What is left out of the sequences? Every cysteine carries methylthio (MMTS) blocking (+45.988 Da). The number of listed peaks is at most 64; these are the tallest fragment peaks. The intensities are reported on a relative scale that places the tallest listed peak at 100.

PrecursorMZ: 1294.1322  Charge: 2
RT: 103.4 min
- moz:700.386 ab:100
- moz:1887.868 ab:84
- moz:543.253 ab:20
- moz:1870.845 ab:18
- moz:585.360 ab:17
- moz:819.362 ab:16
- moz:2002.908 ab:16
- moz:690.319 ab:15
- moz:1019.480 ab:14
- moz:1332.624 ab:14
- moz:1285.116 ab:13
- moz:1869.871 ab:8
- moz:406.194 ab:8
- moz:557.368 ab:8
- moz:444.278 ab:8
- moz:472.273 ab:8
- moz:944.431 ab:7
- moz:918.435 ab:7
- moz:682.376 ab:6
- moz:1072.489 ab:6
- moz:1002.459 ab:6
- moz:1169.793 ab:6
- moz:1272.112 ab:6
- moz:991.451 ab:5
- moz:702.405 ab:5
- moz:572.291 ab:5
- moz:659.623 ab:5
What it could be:
- KTEILDPDTLENQATVEFHSGDK | 90%
PTMs: none
Intensity explained: 93%
Bonds covered: 10 of 22
Protein: PHD finger protein 3 (PHF3, Q92576)
Residues: 776-798
Organism: Homo sapiens
Measured neutral mass: 2586.250 Da
Stretches of unproven order: K1-I4, P7-E11, N12-A14, S20-K23
Fragment assignments:
406.194,y4
444.278,a4
472.273,b4
543.253,y5
557.368,a5
585.360,b5
682.376,b6-H2O
690.319,y6
700.386,b6
819.362,y7
918.435,y8
944.431,y17^2+
1002.459,y9-NH3
1019.480,y9
1072.489,y10-H2O
1285.116,p-H2O^2+
1332.624,y12
1869.871,y17-H2O
1870.845,y17-NH3
1887.868,y17
2002.908,y18

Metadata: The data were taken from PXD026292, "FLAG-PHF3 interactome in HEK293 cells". Sample species: Homo sapiens. The study identifies PHF3 as a reader of the phosphorylated RNA polymerase II C-terminal domain and a regulator of transcription and mRNA stability. This dataset maps the PHF3 interactome: FLAG-tagged PHF3 was transiently expressed in HEK293T cells and immunoprecipitated with anti-FLAG beads, with empty-vector immunoprecipitations as controls, across several independent experiments. Conditions of this sample: strain: HEK293T; material: cells (anti-FLAG immunoprecipitate); time: 48 h after transfection; extract: glycine eluate, trypsin digest. Peptides were produced with trypsin as the protease. Instrument: Q Exactive; fragmentation: HCD.